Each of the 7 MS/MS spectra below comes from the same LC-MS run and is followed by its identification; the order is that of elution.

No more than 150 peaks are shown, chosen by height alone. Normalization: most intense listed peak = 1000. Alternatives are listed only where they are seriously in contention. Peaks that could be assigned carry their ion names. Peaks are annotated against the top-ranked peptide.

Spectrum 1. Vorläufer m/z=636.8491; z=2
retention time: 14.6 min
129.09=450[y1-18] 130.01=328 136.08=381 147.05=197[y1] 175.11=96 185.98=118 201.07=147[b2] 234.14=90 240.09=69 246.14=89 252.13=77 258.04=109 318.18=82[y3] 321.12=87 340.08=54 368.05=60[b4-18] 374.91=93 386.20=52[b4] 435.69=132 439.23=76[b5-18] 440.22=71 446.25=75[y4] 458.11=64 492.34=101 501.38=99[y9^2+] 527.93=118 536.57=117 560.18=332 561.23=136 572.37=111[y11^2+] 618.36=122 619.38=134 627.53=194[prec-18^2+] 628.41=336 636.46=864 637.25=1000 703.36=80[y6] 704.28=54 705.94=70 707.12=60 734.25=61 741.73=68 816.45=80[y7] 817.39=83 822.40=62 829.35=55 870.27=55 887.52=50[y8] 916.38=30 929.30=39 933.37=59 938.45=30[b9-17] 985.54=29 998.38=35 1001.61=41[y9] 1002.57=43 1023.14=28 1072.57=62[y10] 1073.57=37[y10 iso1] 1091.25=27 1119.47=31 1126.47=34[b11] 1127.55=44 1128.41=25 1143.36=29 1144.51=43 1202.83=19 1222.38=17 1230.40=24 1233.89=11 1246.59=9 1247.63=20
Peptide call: EAANALKEKGNK (confidence 99%)
PTMs: none; Neutral mass: 1271.684 Da

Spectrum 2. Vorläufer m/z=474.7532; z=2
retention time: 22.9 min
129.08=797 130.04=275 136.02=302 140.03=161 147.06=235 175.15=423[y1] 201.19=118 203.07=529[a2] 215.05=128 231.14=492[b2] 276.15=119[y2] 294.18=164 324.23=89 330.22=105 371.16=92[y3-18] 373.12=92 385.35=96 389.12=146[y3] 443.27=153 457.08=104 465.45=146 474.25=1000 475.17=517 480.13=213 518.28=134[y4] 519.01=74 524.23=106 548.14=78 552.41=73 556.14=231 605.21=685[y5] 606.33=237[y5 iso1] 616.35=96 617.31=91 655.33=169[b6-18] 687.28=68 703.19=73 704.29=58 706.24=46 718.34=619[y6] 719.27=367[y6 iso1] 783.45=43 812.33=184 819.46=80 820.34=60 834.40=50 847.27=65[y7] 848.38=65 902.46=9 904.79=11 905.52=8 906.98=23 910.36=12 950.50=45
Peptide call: TEISELTR (confidence 99%)
PTMs: none; Neutral mass: 947.492 Da

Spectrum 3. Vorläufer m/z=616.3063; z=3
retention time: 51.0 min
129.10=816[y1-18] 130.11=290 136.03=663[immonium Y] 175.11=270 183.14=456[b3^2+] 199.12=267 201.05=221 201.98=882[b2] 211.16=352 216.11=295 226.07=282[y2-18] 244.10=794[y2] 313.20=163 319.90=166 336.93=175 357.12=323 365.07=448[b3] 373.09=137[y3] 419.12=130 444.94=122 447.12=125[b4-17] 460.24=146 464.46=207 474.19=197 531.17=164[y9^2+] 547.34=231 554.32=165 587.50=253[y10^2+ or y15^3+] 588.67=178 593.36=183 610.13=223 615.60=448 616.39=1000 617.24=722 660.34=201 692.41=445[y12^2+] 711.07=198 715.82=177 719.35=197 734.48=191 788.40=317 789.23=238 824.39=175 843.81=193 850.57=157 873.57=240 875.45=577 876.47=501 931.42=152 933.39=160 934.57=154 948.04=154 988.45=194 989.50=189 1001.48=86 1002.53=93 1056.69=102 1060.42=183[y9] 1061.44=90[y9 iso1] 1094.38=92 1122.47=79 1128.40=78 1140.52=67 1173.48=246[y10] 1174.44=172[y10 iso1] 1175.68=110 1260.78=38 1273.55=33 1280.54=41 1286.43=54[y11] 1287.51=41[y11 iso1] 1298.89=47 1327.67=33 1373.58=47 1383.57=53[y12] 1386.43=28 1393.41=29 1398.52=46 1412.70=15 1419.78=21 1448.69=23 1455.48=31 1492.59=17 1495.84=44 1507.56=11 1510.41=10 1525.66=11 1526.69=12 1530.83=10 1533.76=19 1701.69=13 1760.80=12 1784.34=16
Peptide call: SNYVPLLDDDDVKEPK (confidence 99%)
PTMs: none; Neutral mass: 1845.897 Da

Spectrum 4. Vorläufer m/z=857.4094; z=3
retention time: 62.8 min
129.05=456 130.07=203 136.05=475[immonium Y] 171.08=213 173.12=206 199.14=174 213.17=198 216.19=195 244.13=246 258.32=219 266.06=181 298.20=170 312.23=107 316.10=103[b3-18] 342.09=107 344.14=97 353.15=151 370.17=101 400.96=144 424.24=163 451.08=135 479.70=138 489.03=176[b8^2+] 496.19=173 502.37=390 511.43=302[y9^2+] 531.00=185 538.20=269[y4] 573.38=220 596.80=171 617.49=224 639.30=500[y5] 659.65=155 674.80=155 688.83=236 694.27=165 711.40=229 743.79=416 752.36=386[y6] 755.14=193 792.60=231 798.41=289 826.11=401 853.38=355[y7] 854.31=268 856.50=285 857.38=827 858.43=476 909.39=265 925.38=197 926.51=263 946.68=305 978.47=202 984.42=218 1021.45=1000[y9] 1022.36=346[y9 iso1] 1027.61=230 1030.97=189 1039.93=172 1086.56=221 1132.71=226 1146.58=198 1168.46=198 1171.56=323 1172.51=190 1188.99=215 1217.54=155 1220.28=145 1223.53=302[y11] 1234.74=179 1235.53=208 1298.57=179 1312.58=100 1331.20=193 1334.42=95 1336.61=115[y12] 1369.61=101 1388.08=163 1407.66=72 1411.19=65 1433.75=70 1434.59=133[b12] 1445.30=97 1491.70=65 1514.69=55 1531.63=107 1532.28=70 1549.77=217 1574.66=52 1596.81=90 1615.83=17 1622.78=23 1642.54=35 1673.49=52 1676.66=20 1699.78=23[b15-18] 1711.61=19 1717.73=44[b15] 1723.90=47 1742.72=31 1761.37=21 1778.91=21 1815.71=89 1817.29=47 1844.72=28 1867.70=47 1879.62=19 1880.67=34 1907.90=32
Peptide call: EGFTNHQYQELSDPATLTYVTR (confidence 90%)
PTMs: none; Neutral mass: 2569.206 Da

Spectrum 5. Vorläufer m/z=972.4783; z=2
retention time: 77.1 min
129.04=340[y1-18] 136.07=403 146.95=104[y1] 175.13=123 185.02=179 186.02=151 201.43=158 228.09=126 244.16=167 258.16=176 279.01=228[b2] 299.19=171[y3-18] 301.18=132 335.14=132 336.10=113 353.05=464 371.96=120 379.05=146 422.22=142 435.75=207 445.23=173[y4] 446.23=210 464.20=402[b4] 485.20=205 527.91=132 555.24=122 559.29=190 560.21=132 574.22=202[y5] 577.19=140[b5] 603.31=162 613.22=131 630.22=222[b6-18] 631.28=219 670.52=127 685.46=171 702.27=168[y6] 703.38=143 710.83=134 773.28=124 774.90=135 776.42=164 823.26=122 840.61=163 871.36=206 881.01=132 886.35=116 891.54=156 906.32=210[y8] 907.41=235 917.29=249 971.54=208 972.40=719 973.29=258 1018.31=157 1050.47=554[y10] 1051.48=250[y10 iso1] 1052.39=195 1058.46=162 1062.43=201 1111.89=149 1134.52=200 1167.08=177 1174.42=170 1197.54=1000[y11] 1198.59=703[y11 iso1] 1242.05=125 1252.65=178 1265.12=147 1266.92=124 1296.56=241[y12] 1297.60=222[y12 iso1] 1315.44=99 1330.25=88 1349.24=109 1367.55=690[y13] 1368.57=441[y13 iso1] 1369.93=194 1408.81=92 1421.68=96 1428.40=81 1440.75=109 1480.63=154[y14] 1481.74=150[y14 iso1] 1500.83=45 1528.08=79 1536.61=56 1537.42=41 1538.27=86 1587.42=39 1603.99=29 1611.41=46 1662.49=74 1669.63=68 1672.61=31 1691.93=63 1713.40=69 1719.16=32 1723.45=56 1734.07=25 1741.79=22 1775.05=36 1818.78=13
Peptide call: YDGQIAVFGSGFQEQLGK (confidence 99%)
PTMs: none; Neutral mass: 1942.942 Da

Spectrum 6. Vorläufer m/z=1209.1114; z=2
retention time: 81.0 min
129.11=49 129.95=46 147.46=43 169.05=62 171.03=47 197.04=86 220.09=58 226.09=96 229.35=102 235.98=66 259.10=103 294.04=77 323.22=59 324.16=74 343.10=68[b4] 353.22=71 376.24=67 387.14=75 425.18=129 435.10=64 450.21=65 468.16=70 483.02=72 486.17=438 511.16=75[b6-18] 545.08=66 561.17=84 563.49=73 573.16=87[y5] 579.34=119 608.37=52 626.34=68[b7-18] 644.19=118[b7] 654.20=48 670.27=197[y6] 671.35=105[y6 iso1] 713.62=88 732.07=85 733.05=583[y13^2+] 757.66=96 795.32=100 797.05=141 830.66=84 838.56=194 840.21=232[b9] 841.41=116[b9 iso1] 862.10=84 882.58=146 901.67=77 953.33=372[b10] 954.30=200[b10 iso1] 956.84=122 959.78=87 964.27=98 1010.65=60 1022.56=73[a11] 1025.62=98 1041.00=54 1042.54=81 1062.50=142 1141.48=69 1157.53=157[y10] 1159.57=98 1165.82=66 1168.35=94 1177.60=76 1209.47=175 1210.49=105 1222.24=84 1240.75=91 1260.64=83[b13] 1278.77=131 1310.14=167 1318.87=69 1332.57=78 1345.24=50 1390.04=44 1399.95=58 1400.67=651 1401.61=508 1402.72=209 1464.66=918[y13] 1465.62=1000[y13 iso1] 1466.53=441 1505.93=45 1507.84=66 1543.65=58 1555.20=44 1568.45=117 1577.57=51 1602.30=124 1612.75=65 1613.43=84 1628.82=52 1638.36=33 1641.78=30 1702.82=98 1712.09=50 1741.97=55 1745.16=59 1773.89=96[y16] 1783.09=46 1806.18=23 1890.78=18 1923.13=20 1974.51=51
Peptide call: ASPSSVDPVIPPIPM[Oxidation]NEPPPGFR (confidence 90%)
PTMs: oxidation on M15; Neutral mass: 2416.208 Da

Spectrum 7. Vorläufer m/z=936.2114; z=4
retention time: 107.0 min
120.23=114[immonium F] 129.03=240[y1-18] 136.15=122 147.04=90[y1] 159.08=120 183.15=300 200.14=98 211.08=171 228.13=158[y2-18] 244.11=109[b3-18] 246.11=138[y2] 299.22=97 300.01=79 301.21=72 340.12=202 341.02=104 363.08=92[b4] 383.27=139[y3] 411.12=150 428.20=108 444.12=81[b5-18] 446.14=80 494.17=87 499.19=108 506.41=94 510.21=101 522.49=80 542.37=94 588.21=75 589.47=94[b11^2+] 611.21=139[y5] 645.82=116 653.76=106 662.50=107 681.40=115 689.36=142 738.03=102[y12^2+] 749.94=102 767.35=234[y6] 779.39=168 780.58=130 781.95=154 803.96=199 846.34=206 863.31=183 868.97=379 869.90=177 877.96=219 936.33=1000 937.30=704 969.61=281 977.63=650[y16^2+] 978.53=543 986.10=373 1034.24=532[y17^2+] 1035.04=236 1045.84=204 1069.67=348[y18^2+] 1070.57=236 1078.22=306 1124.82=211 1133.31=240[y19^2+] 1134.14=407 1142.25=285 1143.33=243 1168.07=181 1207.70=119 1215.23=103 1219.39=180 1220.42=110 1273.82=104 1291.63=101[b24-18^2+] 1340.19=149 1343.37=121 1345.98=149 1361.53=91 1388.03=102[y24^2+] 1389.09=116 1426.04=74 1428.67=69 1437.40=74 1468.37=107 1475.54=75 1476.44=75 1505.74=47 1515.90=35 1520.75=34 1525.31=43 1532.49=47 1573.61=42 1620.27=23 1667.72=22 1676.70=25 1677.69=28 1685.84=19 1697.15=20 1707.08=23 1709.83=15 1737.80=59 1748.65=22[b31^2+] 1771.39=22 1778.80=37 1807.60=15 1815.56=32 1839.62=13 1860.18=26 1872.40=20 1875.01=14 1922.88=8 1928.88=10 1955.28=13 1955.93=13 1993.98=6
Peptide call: GM[Oxidation]GTVTFEQPIEAVQAISMFNGQFLFDRPMHVK (confidence 90%)
PTMs: oxidation on M2; Neutral mass: 3740.816 Da

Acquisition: The biological source of the sample is Xenopus laevis. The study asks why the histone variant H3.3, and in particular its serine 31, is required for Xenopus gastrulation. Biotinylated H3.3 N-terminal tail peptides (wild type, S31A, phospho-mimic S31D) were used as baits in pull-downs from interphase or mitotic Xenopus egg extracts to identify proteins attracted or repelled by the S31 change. Conditions of this sample: material: egg extract; extract: biotinylated H3.3 N-terminal tail peptide pull-down, streptavidin beads. Digestion was done with trypsin. Mass spectrometer: Orbitrap Fusion. Fragmentation method: HCD. Expect fragment mass errors of up to 0.5 m/z.